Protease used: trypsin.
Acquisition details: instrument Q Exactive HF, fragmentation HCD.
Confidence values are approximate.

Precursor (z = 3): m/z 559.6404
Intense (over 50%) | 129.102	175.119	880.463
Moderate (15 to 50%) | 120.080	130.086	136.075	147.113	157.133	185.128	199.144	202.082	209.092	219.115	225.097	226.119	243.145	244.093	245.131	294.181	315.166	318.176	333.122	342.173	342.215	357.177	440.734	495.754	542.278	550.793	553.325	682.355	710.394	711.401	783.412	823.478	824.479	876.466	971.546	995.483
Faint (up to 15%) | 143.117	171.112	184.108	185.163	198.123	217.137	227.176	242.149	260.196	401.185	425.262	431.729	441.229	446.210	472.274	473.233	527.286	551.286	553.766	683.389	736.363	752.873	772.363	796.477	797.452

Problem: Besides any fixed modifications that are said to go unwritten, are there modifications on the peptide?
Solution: No, nothing to report.

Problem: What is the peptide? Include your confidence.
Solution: NKVVLQDPTEQHIR [0.99]

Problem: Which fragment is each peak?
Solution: 880.463 = y_7+ | 175.119 = y_1+ | 440.734 = y_7++ | 995.483 = y_8+ | 682.355 = y_5+ | 783.412 = y_6+ | 226.119 = b_2-NH3+ | 243.145 = b_2+ | 342.215 = b_3+ | 357.177 = internal LQD | 553.325 = y_4+ | 425.262 = y_3+ | 553.766 = y_9-NH3++ | 431.729 = y_7-H2O++ | 797.452 = b_7+

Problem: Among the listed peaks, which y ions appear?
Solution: y1, y3, y4, y5, y6, y7 and y8.

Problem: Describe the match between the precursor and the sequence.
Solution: Theoretical m/z = 559.6408, thus error = -0.7 ppm.